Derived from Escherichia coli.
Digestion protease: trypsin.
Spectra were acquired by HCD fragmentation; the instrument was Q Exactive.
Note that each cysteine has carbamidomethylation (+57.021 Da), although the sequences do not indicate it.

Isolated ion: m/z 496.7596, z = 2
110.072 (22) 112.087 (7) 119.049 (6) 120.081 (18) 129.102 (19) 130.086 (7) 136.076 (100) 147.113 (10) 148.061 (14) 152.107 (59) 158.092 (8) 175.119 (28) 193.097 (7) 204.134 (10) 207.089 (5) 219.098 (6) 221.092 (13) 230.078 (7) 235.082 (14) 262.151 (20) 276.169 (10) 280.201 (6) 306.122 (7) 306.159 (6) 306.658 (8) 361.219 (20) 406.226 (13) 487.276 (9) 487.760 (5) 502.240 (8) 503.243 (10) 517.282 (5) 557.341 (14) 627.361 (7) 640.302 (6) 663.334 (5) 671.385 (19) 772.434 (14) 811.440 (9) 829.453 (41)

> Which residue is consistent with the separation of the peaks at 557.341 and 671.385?
The spacing comes out at 114.044. That corresponds to asparagine (N), residue mass 114.043.

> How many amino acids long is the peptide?
Number of residues: 8.

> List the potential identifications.
YGTNK(cr)VSR
Probability: 99%
Other possibilities: -

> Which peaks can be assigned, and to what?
[(112.087, "imm R-NH3"), (136.076, "imm Y"), (158.092, "y1-NH3"), (175.119, "y1"), (193.097, "a2"), (221.092, "b2"), (262.151, "y2"), (361.219, "y3"), (406.226, "y7-H2O(2+)"), (487.760, "precursor-H2O(2+)"), (557.341, "y4"), (671.385, "y5"), (772.434, "y6"), (811.440, "y7-H2O"), (829.453, "y7")]

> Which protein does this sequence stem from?
Glutamate synthase [NADPH] large chain (gltB, P09831), residues 899 to 906.

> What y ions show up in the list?
y1, y2, y3, y4, y5, y6 and y7.

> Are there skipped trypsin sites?
Zero.